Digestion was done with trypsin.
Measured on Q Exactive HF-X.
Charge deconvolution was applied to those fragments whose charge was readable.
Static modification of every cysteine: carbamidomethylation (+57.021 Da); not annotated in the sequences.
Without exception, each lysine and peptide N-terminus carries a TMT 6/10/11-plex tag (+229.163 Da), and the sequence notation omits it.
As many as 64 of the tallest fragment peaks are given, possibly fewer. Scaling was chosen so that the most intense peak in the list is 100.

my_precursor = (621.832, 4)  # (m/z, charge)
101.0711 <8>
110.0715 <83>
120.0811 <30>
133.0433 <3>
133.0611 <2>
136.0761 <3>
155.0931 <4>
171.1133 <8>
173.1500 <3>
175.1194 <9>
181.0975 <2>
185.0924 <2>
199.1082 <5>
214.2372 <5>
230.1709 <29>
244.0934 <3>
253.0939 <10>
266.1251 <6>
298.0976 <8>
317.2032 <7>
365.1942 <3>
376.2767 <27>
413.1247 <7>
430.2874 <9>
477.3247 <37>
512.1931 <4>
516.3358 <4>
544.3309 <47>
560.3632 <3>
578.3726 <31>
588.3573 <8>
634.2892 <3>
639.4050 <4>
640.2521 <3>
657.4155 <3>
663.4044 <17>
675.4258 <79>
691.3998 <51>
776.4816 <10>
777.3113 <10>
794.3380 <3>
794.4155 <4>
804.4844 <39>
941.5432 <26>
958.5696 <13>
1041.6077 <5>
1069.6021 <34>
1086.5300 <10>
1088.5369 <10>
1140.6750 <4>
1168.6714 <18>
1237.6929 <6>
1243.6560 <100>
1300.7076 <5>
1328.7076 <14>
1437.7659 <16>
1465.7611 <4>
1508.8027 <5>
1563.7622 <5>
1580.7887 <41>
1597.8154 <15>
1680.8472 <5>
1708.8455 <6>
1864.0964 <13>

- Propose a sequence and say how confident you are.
  SINFLHQVCHDQTPTTK, very strong

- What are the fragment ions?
  101.0711: Imm-Q | 110.0715: Imm-H | 120.0811: Imm-F | 133.0433: Imm-C(cam) | 171.1133: int(TP-28) | 181.0975: int(TP-18) | 199.1082: int(TP) | 230.1709: whole tag | 244.0934: int(DQ) | 253.0939: int(HD) | 266.1251: int(HQ) | 298.0976: int(CH) | 317.2032: b(1) | 365.1942: int(HQV) | 376.2767: y(1) | 413.1247: int(CHD) | 430.2874: b(2) | 477.3247: y(2) | 512.1931: int(VCHD) | 516.3358: a(3) | 544.3309: b(3) | 560.3632: y(3)-18 | 578.3726: y(3) | 657.4155: y(4)-18 | 663.4044: a(4) | 675.4258: y(4) | 691.3998: b(4) | 804.4844: b(5) | 941.5432: b(6) | 1041.6077: a(7) | 1069.6021: b(7) | 1140.6750: a(8) | 1168.6714: b(8) | 1300.7076: a(9) | 1328.7076: b(9) | 1437.7659: a(10) | 1465.7611: b(10) | 1563.7622: b(11)-17 | 1580.7887: b(11) | 1680.8472: y(12) | 1708.8455: b(12)

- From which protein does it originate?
  Gamma-tubulin complex component 3 (TUBGCP3, Q96CW5), residues 489 to 505.